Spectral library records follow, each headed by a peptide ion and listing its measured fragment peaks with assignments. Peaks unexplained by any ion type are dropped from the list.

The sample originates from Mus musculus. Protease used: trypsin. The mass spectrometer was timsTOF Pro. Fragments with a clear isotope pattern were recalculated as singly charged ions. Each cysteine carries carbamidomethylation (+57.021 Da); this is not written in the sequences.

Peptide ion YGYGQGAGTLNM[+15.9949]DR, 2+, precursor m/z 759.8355
384.154;5% [b3]
437.180;3% [y3]
551.224;11% [y4]
569.238;7% [b5]
609.227;4% [b6-17]
679.284;3% [b7-18]
697.300;5% [b7]
893.411;12% [y8]
950.435;33% [y9]
1078.501;5% [y10]
1135.514;9% [y11]
1234.578;7% [y12-64]
1298.572;8% [y12]
1355.597;10% [y13]
1518.660;100% [prec]
Assignment confidence: 0.99

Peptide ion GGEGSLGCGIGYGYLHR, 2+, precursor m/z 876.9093
312.178;1% [y2]
388.146;1% [b5]
425.260;1% [y3]
473.233;2% [a6]
483.217;4% [b6-18]
501.233;1% [b6]
588.325;1% [y4]
626.797;1% [y11^2+]
645.346;8% [y5]
700.272;1% [b8-18]
718.284;2% [b8]
726.856;2% [y13^2+]
775.303;2% [b9]
808.413;3% [y6]
865.429;17% [y7]
978.515;2% [y8]
1035.532;5% [y9]
1108.471;2% [b12]
1195.563;3% [y10]
1252.587;5% [y11]
1365.673;4% [y12]
1509.726;7% [y14]
1752.810;100% [prec]
Assignment confidence: 0.99